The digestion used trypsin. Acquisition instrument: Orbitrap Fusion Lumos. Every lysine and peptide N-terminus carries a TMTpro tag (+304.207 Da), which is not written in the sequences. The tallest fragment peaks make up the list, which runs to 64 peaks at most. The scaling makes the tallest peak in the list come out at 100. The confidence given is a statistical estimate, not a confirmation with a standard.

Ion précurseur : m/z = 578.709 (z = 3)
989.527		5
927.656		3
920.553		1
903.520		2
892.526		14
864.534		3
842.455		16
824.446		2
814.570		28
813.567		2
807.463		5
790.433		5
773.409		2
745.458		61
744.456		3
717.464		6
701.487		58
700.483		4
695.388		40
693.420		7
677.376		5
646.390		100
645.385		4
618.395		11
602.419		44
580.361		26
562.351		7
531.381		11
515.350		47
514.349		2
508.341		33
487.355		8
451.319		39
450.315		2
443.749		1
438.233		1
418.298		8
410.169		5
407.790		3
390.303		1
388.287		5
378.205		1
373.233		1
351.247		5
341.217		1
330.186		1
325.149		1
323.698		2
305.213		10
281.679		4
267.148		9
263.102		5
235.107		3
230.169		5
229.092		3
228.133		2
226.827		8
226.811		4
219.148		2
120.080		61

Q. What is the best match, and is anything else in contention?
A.
#1 LLAVLLNNAGK, 99%

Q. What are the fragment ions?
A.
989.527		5 ?
927.656		3 b_6
920.553		1 y_6
903.520		2 y_6-NH3
892.526		14 ?
864.534		3 ?
842.455		16 ?
824.446		2 ?
814.570		28 b_5
813.567		2 ?
807.463		5 y_5
790.433		5 y_5-NH3
773.409		2 ?
745.458		61 ?
744.456		3 ?
717.464		6 ?
701.487		58 b_4
700.483		4 ?
695.388		40 ?
693.420		7 y_4
677.376		5 ?
646.390		100 ?
645.385		4 ?
618.395		11 ?
602.419		44 b_3
580.361		26 ?
562.351		7 y_3-NH3
531.381		11 b_2
515.350		47 ?
514.349		2 ?
508.341		33 y_2
487.355		8 ?
451.319		39 y_1
450.315		2 ?
443.749		1 ?
438.233		1 ?
418.298		8 b_1
410.169		5 ?
407.790		3 ?
390.303		1 a_1
388.287		5 ?
378.205		1 ?
373.233		1 ?
351.247		5 ?
341.217		1 int(LLN)
330.186		1 ?
325.149		1 ?
323.698		2 ?
305.213		10 intact tag
281.679		4 y_3-NH3++
267.148		9 ?
263.102		5 ?
235.107		3 ?
230.169		5 ?
229.092		3 ?
228.133		2 ?
226.827		8 ?
226.811		4 ?
219.148		2 ?
120.080		61 ?

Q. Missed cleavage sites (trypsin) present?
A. Missed cleavages: none.